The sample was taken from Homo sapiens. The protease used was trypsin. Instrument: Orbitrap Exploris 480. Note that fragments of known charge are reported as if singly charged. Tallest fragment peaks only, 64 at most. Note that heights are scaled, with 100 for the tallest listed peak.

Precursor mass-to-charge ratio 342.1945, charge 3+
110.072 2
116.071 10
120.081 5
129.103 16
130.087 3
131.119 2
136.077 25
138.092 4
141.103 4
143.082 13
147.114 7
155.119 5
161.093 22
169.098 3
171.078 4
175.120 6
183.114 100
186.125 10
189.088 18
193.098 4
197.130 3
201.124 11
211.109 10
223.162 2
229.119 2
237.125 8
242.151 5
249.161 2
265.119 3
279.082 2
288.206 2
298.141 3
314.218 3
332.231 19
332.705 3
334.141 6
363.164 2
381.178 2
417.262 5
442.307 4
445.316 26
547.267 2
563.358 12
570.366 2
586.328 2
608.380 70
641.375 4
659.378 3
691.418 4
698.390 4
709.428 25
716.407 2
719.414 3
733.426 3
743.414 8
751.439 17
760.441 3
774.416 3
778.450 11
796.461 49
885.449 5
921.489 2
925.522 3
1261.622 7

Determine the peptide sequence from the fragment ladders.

Since the precursor at m/z 342.1945 has charge 3+, its neutral mass is 1023.562 Da.

y series from the C-terminal end, starting value H2O + H+ (19.018):
y1 147.114: +128.096 = K
y2 332.231: +185.117 = K(+57.02)
y3 445.316: +113.085 = L/I
y4 608.380: +163.064 = Y
y5 709.428: +101.048 = T
y6 796.461: +87.033 = S
Step from the last y ion to MH+: 228.11 = possibly D + L/I, or E + V, or M + P (order not shown)

Result: [228.11]STYLK(+57.02)K, incomplete where a mass is shown. Leu and Ile weigh the same, so both are written L.

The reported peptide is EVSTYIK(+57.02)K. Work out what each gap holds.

EV accounts for the 228.11 gap (calc. 228.111).
The whole peptide comes to 1023.560 Da, against 1023.562 measured.

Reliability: 90%
Labelled peaks: 129.103 y1-H2O+, 130.087 y1-NH3+, 136.077 immonium Y, 147.114 y1+, 161.093 int. ST-CO, 171.078 int. ST-H2O, 189.088 int. ST, 201.124 a2+, 211.109 b2-H2O+, 223.162 y3++, 229.119 b2+, 237.125 int. TY-CO, 265.119 int. TY, 298.141 b3-H2O+, 314.218 y2-H2O+, 332.231 y2+, 445.316 y3+, 608.380 y4+, 691.418 y5-H2O+, 709.428 y5+, 778.450 y6-H2O+, 796.461 y6+